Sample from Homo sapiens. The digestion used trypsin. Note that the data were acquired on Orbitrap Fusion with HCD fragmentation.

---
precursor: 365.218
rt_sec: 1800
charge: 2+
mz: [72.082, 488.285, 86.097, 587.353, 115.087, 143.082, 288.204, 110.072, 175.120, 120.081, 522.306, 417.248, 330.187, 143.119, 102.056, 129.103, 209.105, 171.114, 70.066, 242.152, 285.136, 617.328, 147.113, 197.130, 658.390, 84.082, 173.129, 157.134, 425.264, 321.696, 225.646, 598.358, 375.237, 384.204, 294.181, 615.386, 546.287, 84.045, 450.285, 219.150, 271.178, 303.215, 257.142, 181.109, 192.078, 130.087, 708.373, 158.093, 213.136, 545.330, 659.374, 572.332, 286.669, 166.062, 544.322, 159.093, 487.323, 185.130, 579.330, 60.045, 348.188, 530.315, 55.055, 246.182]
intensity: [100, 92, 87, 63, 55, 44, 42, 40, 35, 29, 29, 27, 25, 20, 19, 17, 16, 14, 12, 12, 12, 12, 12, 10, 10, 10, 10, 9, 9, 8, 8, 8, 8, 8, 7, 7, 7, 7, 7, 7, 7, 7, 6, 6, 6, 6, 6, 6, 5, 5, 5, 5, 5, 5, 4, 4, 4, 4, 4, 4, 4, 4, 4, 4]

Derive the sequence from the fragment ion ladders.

The precursor ion at m/z 365.218 carries charge 2+, so its neutral mass is 728.421 Da.

y ladder as read from the C-terminus, with water plus a proton (19.018) as the base:
y1 175.120: +156.102 = R
y2 288.204: +113.084 = L/I
y3 417.248: +129.044 = E
y4 488.285: +71.037 = A
y5 587.353: +99.068 = V
y6 658.390: +71.037 = A
Step from the last y ion to MH+: 71.04 = A

Reading from the N-terminal end, the b series starts at a proton (1.007):
b2 143.082: +142.075 = a gap consistent with A + A
b3 242.152: +99.070 = V

Answer: the peptide is AAVAELR, with calculated mass 728.418 Da. The steps do not tell L from I, so the letters chosen there are not shown by the ladders.

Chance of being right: 99%
What each peak is:
y(1): 175.12
y(2): 288.20
y(3): 417.25
y(4): 488.29
y(5): 587.35
y(5)^2: 294.18
y(6): 658.39
b(2): 143.08
b(3): 242.15
y(1)-17: 158.09
y(2)-17: 271.18
a(2): 115.09
int(AV-28): 143.12
int(AV): 171.11
V immonium: 72.08
E-18 immonium: 84.05
L/I immonium: 86.10
E immonium: 102.06